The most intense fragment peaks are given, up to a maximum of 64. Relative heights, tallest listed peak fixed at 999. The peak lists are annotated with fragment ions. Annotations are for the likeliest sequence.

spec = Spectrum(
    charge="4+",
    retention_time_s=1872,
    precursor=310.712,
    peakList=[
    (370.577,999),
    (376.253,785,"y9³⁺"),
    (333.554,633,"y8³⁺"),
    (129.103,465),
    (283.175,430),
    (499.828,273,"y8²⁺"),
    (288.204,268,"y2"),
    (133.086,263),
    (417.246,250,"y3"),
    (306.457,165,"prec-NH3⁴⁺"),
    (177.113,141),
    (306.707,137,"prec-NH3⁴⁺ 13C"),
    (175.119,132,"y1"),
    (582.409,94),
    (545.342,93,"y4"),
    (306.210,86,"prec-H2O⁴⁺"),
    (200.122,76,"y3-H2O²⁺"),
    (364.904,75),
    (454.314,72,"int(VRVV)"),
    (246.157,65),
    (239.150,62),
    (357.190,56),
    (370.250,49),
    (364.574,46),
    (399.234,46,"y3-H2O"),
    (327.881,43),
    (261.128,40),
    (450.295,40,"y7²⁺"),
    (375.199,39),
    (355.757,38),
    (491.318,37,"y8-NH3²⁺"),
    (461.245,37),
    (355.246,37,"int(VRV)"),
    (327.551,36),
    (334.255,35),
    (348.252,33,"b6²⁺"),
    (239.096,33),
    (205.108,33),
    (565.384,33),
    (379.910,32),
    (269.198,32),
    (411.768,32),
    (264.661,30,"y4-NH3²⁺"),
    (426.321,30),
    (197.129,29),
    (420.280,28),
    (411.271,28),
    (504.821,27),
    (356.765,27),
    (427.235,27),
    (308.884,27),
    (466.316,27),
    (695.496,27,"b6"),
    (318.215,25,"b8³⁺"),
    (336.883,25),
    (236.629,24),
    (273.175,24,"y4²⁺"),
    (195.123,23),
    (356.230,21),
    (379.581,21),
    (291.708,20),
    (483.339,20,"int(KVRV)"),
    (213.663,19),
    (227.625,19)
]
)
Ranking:
  LKVRVVKELR [99%]
Calculated mass: 1238.8187 Da
Matched intensity: 48%
Cleavages seen: 7 of 9
Protein: NAD kinase (NADK, O95544)

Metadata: Source organism: Homo sapiens. Digested with trypsin. Acquired with HCD fragmentation.